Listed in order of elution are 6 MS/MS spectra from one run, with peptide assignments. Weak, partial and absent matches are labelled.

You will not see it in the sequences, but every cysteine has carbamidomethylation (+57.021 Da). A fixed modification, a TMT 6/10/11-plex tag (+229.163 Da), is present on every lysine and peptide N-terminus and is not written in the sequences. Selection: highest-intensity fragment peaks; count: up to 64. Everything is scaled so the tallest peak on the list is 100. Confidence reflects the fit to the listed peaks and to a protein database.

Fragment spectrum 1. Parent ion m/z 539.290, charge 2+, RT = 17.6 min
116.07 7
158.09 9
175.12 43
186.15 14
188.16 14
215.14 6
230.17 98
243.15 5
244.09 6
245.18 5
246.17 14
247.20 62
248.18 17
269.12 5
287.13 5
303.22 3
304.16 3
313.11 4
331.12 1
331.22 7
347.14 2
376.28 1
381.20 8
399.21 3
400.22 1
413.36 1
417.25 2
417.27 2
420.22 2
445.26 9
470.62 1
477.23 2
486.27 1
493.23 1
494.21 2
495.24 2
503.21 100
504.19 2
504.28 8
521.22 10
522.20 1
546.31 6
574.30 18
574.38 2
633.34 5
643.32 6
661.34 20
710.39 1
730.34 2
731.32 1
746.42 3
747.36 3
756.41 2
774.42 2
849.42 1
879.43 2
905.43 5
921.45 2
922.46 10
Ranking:
1. SQTDIER (prob. 90%)
Calculated monoisotopic mass: 1076.5665 Da
Protein's organism: Homo sapiens
Precursor neutral mass: 1076.565 Da
Peak assignments:
y1-NH3 158.09
y1 175.12
intact tag 230.17
y2-NH3 287.13
y2 304.16
y6(2+) 381.20
y3-NH3 400.22
y3 417.25
a2 417.27
b2 445.26
b3 546.31
a4 633.34
b4-H2O 643.32
b4 661.34
a5 746.42
b5-H2O 756.41
b5 774.42

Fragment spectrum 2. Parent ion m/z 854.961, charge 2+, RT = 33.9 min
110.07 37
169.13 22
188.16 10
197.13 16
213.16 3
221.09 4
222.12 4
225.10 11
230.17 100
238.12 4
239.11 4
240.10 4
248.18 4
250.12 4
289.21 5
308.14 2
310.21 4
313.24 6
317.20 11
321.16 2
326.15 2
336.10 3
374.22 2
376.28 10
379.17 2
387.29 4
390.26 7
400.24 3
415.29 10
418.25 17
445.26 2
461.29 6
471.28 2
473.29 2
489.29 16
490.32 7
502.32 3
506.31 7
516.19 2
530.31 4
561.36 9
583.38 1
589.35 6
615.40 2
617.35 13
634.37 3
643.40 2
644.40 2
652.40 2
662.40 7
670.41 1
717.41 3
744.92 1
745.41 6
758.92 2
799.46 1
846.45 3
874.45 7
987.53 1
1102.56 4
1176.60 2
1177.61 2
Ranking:
1. TSAQAASSQSANK (prob. 85%)
Calculated monoisotopic mass: 1707.9157 Da
Protein's organism: Homo sapiens
Precursor neutral mass: 1707.907 Da
Peak assignments:
intact tag 230.17
y1 376.28
a2 390.26
b2-H2O 400.24
b2 418.25
a3 461.29
b3-H2O 471.28
y2-NH3 473.29
b3 489.29
y2 490.32
y3 561.36
a4 589.35
b4 617.35
b7 846.45

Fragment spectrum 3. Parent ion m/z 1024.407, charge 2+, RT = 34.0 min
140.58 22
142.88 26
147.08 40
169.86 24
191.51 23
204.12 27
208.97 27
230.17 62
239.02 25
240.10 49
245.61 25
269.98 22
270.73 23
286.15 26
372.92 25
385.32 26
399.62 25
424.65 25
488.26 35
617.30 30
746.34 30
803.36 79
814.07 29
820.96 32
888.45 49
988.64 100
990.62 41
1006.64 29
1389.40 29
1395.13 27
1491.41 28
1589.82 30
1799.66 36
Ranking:
1. EEEEGIS(+79.97)QESSEEEQ (prob. 50%)
2. EEEEGISQES(+79.97)SEEEQ (prob. 15%)
3. EEEEGISQESS(+79.97)EEEQ (prob. 10%)
Precursor neutral mass: 2046.799 Da
Peak assignments, assuming the first:
y1 147.08
intact tag 230.17
b2 488.26
b3 617.30
b4 746.34
b5 803.36

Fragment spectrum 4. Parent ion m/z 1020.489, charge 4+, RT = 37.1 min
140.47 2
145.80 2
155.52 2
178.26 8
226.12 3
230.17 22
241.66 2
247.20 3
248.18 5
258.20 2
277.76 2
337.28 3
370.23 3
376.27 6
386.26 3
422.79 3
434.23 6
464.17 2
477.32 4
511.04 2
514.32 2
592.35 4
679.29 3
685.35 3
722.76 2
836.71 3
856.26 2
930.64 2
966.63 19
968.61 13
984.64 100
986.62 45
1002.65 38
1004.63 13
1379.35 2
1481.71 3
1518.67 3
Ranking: none found
Precursor neutral mass: 4077.927 Da

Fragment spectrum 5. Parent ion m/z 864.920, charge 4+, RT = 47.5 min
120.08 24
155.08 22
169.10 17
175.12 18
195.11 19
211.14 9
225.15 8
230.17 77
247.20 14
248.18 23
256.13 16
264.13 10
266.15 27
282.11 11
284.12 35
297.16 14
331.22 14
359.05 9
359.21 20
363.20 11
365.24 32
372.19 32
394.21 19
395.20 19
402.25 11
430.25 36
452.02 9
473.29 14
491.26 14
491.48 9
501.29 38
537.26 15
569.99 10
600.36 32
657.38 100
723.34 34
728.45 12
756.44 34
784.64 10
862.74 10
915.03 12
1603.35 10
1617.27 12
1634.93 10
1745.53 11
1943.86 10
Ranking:
1. EAAVGVPPPAQPAPGEPTPPAPPS(+79.97)PDWTSSSR (prob. 60%)
2. EAAVGVPPPAQPAPGEPT(+79.97)PPAPPSPDWTSSSR (prob. 30%)
Protein's organism: Homo sapiens
Precursor neutral mass: 3455.651 Da
Peak assignments, assuming the first:
y1 175.12
intact tag 230.17
internal-PPA 266.15
internal-PGE 284.12
internal-PAQ 297.16
a1 331.22
b1 359.21
internal-PPPA 363.20
internal-PPAQ 394.21
a2 402.25
b2 430.25
a3 473.29
internal-PPPAQ 491.26
b3 501.29
y5 537.26
b4 600.36
b5 657.38
y6 723.34
a6 728.45
b6 756.44

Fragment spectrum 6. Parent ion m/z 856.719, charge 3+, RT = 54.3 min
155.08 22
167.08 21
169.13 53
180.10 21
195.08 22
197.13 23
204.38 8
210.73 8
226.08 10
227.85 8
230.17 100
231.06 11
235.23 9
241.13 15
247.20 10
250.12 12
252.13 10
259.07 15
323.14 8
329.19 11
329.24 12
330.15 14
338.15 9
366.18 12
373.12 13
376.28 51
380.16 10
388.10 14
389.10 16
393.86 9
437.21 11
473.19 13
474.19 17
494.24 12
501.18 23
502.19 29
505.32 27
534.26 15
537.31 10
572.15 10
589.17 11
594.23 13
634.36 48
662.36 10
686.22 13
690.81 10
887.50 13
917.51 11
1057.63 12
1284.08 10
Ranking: unassigned
Precursor neutral mass: 2567.135 Da

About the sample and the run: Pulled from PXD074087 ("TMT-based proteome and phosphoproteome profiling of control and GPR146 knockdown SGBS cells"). The material is from Homo sapiens. The study asks how the orphan receptor GPR146 shapes protein abundance and phosphorylation signalling in human SGBS preadipocytes. Control and GPR146 knockdown cells (three replicates each) were multiplexed with TMT6plex and analysed as total proteome input and as TiO2-enriched phosphopeptides, each fractionated by high-pH reversed phase. Recorded for this sample: strain: SGBS; material: preadipocyte cells; extract: TiO2-enriched phosphopeptides; multiplexed conditions: control and GPR146 knockdown, 3 replicates each. Cleavage enzyme: trypsin. Which instrument and fragmentation? Orbitrap Fusion Lumos and HCD.